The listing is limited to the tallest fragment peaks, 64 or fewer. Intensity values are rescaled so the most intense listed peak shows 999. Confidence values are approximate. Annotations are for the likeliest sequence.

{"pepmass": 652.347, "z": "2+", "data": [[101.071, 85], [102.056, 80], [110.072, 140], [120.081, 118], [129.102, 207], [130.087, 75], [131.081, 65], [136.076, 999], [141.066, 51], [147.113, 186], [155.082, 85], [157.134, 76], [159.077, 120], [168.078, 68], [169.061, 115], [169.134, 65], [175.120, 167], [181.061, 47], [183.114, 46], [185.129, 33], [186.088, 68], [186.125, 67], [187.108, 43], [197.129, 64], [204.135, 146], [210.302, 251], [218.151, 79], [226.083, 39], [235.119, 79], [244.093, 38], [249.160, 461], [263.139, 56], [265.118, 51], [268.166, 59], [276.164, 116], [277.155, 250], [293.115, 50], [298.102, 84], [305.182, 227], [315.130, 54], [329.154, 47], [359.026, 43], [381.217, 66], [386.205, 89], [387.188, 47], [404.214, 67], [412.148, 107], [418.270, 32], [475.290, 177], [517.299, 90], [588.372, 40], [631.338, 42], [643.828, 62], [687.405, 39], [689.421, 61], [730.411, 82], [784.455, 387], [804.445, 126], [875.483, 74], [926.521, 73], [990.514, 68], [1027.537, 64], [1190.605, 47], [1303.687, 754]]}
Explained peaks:
y1 +K	147.11
y3 +QE	404.21
y4 +I	517.30
y6 +GI	687.41
y7 +P	784.46
y9 +EN	1027.54
y10 +Y	1190.61
b2 +IY	277.16
y1-H2O	129.10
y1-NH3	130.09
y3-H2O	386.21
y3-NH3	387.19
a2	249.16
precursor	1303.69
PGI internal	268.17
immonium Q	101.07
immonium E	102.06
immonium Y	136.08
Call: IYENPGIIQEK
Chance of being right: 0.99
Lower-ranked matches: none
Mods: none
Monoisotopic mass: 1302.6820 Da
Share of listed intensity explained: 51%
Cleavages seen: 7 of 10
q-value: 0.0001
Source protein: Uncharacterized HTH-type transcriptional regulator YybA (yybA, P37503)
Protein positions: 39-49
Neutral mass: 1302.679 Da

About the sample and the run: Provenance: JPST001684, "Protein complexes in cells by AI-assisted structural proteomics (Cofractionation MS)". This one is from Bacillus subtilis subsp. subtilis str. 168. The sample: strain: 168. Digestion protease: trypsin. For these measurements the instrument was Q Exactive.